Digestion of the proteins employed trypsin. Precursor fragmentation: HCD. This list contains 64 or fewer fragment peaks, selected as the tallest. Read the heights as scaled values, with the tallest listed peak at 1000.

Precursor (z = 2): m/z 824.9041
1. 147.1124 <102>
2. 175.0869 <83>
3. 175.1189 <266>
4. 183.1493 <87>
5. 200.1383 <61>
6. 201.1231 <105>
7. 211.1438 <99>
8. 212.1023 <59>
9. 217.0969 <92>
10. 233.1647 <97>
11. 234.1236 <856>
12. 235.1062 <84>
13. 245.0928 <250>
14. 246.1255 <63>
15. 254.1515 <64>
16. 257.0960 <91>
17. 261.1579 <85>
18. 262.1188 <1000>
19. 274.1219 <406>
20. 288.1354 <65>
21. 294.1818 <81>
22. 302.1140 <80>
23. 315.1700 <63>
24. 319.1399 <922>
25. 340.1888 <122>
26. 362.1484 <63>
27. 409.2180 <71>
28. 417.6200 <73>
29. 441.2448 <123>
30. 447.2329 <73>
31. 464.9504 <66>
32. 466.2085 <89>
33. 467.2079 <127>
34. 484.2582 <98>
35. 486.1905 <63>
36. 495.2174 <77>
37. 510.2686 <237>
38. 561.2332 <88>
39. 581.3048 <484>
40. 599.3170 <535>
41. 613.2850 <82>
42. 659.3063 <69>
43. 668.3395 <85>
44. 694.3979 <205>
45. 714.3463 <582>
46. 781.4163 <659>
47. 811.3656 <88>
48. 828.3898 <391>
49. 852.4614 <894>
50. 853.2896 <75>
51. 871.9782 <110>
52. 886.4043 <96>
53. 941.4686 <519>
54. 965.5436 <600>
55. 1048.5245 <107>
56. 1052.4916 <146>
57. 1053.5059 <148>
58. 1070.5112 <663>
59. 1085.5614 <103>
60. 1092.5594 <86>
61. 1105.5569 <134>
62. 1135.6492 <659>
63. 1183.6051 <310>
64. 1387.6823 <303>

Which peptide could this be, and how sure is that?
NFGFIELNDGTFFK
Chance of being right: 0.99

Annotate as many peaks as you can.
- 147.1124: y1+
- 233.1647: FI-CO internal
- 234.1236: a2+
- 245.0928: b2-NH3+
- 261.1579: FI internal
- 262.1188: b2+
- 294.1818: y2+
- 302.1140: b3-NH3+
- 319.1399: b3+
- 441.2448: y3+
- 466.2085: b4+
- 581.3048: y5-H2O+
- 599.3170: y5+
- 714.3463: y6+
- 811.3656: y7-NH3+
- 828.3898: y7+
- 941.4686: y8+
- 1052.4916: y9-H2O+
- 1070.5112: y9+
- 1183.6051: y10+
- 1387.6823: y12+

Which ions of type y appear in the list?
y1, y2, y3, y5, y6, y7, y8, y9, y10 and y12.